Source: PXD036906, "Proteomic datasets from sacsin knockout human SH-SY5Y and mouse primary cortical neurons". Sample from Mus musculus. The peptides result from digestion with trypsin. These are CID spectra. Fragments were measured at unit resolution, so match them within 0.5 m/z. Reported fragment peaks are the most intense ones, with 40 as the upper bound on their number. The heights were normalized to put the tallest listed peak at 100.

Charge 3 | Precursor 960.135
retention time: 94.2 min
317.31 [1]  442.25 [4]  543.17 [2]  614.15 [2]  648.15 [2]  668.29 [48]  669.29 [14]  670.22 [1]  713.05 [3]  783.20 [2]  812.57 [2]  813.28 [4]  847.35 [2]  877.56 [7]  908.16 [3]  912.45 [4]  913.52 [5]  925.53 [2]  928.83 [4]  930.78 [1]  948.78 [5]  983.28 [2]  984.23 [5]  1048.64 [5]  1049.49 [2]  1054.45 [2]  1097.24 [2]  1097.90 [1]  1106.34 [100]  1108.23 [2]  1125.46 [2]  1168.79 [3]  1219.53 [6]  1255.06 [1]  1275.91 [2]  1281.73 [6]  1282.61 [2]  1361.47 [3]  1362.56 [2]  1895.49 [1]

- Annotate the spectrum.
  442.25 -> y4; 668.29 -> y6 +PE; 912.45 -> y8 +ED; 983.28 -> y9 +A; 1054.45 -> y10 +A; 1125.46 -> y11 +A; 1168.79 -> y22(2+); 1281.73 -> y24(2+) +PE; 713.05 -> b11(2+); 813.28 -> b13(2+) +AE; 877.56 -> b14(2+) +E; 948.78 -> b16(2+) +AA; 984.23 -> b17(2+) +A; 1048.64 -> b18(2+) +E; 1106.34 -> b19(2+) +D; 1219.53 -> b21(2+) +PE; 1275.91 -> b22(2+) +I; 669.29 -> y6+i

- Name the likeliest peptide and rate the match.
  [+229.1629]-SPEAPGRLEEEAEEAAAEDPEIGPR
Conf.: 0.99

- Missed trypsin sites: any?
  Cleavage did not occur after R7; the total is 1.